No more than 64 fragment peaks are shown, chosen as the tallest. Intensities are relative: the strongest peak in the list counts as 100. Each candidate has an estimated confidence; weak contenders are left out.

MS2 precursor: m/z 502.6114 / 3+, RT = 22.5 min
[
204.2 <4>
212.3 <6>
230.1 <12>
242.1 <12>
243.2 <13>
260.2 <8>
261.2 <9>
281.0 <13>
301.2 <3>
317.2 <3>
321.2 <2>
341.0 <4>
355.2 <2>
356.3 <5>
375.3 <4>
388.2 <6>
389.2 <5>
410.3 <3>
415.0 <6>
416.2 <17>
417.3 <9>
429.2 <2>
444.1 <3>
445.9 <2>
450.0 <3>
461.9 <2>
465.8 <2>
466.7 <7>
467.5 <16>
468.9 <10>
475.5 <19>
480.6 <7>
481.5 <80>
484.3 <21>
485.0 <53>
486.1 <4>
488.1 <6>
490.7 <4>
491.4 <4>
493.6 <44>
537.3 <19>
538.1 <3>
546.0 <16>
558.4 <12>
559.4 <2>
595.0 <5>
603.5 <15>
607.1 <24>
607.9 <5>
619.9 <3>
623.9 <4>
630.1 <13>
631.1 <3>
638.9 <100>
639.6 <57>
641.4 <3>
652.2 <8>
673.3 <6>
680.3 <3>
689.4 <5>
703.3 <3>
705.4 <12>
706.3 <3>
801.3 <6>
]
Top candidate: TKADQEKM[Oxidation]GIALGK
Probability: 0.99
Other candidates: none in contention
Mods: oxidation on M8
Chemical formula: C63H112N18O22S
Intensity explained: 40%
Fragment assignments: y2 204.2; y6 558.4; y7 705.4; y9++ 481.5; y10++ 546.0; y11++ 603.5; y12++ 638.9; b2 230.1; b3 301.2; b4 416.2; b6 673.3; b7 801.3; y5-NH3 484.3; y6 isotope 559.4; y7 isotope 706.3

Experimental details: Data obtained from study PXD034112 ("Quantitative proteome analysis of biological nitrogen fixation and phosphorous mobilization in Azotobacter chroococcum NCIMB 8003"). Recorded for this sample: organism: Azotobacter chroococcum; strain: NCIMB 8003; material: cells. enzyme=trypsin. Recorded with CID fragmentation (instrument: Orbitrap Fusion). Fragment m/z values are accurate only to about 0.5.